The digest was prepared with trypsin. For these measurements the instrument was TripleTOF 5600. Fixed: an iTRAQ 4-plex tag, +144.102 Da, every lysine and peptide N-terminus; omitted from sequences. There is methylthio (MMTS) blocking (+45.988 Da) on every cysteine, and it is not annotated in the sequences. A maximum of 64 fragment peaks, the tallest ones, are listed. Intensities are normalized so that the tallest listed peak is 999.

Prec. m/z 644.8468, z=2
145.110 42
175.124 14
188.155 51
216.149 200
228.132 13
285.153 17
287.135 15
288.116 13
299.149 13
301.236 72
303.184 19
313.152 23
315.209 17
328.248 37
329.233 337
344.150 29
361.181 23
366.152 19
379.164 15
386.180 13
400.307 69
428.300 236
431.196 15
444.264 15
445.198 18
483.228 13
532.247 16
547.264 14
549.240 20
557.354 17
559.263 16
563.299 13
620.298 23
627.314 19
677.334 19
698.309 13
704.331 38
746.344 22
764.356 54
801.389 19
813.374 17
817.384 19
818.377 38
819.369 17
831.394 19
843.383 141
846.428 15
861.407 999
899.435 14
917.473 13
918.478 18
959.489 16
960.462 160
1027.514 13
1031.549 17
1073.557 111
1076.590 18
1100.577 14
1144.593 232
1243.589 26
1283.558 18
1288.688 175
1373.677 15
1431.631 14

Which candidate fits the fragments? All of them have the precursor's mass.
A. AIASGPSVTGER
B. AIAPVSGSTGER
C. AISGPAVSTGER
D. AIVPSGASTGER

Option: D; peptide: AIVPSGASTGER. Count the b and y ions that match: 5 for A, 5 for B, 5 for C and 10 for D.

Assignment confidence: 99%
What each peak is: 145.110 is whole tag; 188.155 is a1; 216.149 is b1; 287.135 is y2-NH3; 301.236 is a2; 313.152 is int. PSGA; 329.233 is b2; 344.150 is y3-NH3; 361.181 is y3; 400.307 is a3; 428.300 is b3; 445.198 is y4-NH3; 620.298 is y6; 677.334 is y7; 746.344 is y8-H2O; 764.356 is y8; 843.383 is y9-H2O; 861.407 is y9; 960.462 is y10; 1073.557 is y11